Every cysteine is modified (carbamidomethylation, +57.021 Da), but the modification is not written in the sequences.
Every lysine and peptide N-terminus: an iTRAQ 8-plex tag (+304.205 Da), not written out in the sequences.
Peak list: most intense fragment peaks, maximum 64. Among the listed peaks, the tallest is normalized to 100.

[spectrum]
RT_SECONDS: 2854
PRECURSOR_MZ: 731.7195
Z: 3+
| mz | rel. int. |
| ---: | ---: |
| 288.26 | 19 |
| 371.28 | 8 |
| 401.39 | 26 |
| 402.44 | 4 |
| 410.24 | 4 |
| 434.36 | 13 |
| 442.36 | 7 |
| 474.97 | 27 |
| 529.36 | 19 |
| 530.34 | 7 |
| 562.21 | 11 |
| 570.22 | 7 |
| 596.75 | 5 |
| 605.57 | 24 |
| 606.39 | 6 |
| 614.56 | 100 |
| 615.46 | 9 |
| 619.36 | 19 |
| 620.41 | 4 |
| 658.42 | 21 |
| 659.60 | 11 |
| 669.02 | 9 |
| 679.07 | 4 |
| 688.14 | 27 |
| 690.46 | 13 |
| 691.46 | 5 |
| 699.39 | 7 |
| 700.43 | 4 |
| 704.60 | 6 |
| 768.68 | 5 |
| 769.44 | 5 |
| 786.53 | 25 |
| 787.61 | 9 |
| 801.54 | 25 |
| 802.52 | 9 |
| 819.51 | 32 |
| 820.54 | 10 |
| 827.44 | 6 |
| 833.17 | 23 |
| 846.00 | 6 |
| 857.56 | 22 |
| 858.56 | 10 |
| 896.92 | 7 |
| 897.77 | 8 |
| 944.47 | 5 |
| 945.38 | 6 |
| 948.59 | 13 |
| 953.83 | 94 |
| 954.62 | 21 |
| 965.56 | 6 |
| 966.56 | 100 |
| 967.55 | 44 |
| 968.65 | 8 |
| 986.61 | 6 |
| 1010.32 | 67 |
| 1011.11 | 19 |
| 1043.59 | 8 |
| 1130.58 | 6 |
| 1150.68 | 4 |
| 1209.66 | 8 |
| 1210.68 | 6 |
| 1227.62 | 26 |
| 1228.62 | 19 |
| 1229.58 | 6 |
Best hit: EQGVTFPSGEAQEQLIR [secure, 99%]
Calculated monoisotopic mass: 2192.1380 Da
Error: -0.6 ppm
Intensity explained: 80%
Backbone bonds with an ion: 14 of 16
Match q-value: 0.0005
Source protein: Fatty acid synthase (Fasn, P12785)
Precursor neutral mass: 2192.137 Da
Residues the ladder does not order: Q2-G3, V4-T5
Interpreted peaks:
m/z 288.26: y2+
m/z 401.39: y3+
m/z 529.36: y4+
m/z 658.42: y5+
m/z 786.53: y6+
m/z 857.56: y7+
m/z 986.61: y8+
m/z 1043.59: y9+
m/z 1130.58: y10+
m/z 1227.62: y11+
m/z 614.56: y11++
m/z 688.14: y12++
m/z 434.36: b1+
m/z 619.36: b3+
m/z 819.51: b5+
m/z 966.56: b6+
m/z 1150.68: b8+
m/z 669.02: b10++
m/z 704.60: b11++
m/z 833.17: b13++
m/z 896.92: b14++
m/z 953.83: b15++
m/z 1010.32: b16++
m/z 1209.66: y11-H2O+
m/z 605.57: y11-H2O++
m/z 679.07: y12-H2O++
m/z 801.54: b5-H2O+
m/z 948.59: b6-H2O+
m/z 690.46: a4+
m/z 402.44: y3+ iso1
m/z 530.34: y4+ iso1
m/z 620.41: b3+ iso1
m/z 659.60: y5+ iso1
m/z 787.61: y6+ iso1
m/z 820.54: b5+ iso1
m/z 858.56: y7+ iso1
m/z 967.55: b6+ iso1
m/z 1228.62: y11+ iso1

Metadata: The sample was taken from Rattus rattus. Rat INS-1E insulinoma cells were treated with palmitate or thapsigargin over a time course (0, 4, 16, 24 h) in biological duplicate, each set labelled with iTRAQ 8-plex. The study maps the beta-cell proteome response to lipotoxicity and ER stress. The sample: material: INS-1E insulinoma cells; strain: INS-1E. The enzyme used for digestion was trypsin. MS2 spectra: CID, acquired on LTQ Orbitrap Velos. Fragment masses are of low resolution, good to about 0.5 m/z.